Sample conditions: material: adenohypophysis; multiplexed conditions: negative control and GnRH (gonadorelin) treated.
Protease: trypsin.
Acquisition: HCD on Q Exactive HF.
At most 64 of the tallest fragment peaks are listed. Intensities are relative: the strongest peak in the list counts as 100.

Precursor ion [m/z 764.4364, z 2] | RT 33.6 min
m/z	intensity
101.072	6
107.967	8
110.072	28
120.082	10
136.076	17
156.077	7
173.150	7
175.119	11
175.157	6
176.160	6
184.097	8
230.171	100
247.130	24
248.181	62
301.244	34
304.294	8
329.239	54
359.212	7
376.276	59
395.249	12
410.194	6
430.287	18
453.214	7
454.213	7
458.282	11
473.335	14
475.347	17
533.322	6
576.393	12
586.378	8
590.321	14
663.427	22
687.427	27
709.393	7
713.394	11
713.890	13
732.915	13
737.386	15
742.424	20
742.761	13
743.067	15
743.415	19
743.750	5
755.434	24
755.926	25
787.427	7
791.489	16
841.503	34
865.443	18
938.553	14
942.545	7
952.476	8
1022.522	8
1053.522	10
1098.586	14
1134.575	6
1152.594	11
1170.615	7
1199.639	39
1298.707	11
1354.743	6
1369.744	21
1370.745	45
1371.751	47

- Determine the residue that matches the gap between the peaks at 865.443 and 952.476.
  Between the peaks lies a gap of 87.033, matching serine (S), for which the residue mass is 87.032.

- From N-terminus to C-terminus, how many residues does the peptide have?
  Peptide length = 9 residues.

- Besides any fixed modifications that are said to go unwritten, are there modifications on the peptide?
  Modified: yes (a TMT 6/10/11-plex tag on the N-terminus, carbamidomethylation on C3 and a TMT 6/10/11-plex tag on K9).

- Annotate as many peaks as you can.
  376.276 y1 +K[TMT6plex] | 475.347 y2 +V | 576.393 y3 +T | 663.427 y4 +S | 791.489 y5 +Q | 938.553 y6 +F | 1098.586 y7 +C[Carbamidomethyl] | 1199.639 y8 +T | 329.239 b1 +[TMT6plex]-V | 430.287 b2 +T | 590.321 b3 +C[Carbamidomethyl] | 737.386 b4 +F | 865.443 b5 +Q | 952.476 b6 +S | 1053.522 b7 +T | 1152.594 b8 +V | 1134.575 b8-H2O | 301.244 a1 | 709.393 a4 | 755.434 p-H2O^2+ | 755.926 p-NH3^2+ | 101.072 Q immonium | 120.082 F immonium | 230.171 whole tag

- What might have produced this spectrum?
  [TMT6plex]-VTC[Carbamidomethyl]FQSTVK[TMT6plex]
Match confidence: very high, 99%

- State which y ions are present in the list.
  y1, y2, y3, y4, y5, y6, y7 and y8.

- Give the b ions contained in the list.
  b1, b2, b3, b4, b5, b6, b7 and b8.

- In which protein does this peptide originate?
  WD repeat-containing protein 41 (Wdr41, B2RYI7), residues 129 to 137; number of other genes with the same peptide: 1.